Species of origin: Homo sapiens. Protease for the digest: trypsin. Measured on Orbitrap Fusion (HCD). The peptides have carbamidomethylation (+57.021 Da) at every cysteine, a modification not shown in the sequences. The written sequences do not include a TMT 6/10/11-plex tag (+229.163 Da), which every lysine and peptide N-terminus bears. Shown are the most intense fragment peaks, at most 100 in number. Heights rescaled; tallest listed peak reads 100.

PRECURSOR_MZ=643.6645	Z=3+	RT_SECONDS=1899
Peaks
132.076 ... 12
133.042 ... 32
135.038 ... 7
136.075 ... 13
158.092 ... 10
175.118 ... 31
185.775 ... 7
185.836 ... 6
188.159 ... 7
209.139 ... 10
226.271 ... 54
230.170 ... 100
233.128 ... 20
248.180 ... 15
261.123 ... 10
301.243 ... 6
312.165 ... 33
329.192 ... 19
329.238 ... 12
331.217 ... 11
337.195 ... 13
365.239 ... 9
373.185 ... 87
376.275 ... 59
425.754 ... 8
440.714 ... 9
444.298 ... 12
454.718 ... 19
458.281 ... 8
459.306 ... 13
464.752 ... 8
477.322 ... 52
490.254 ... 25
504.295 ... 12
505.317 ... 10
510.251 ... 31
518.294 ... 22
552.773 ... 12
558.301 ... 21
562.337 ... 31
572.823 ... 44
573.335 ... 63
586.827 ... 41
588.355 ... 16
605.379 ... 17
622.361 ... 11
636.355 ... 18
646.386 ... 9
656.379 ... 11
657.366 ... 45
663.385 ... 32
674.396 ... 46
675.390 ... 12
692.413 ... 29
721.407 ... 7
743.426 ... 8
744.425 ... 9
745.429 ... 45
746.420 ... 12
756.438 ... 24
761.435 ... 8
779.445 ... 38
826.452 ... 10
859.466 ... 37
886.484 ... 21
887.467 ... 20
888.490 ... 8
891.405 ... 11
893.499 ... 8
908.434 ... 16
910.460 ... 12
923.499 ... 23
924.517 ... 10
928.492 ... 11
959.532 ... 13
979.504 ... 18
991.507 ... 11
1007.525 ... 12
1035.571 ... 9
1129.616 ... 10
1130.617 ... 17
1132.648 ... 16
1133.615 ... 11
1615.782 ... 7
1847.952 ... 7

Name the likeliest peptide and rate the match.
{"TLETANCMSSQTK": 0.99}

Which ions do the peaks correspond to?
133.042 [imm C(cam)], 230.170 [whole tag], 331.217 [b1], 376.275 [y1], 444.298 [b2], 459.306 [y2-H2O], 477.322 [y2], 573.335 [b3], 588.355 [y3-NH3], 605.379 [y3], 656.379 [b4-H2O], 674.396 [b4], 675.390 [y4-NH3], 692.413 [y4], 745.429 [b5], 761.435 [y5-H2O], 779.445 [y5], 859.466 [b6]

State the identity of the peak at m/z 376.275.
m/z 376.275 is y1: the last residue (K), charge 1+.

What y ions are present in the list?
y1, y2, y3, y4 and y5.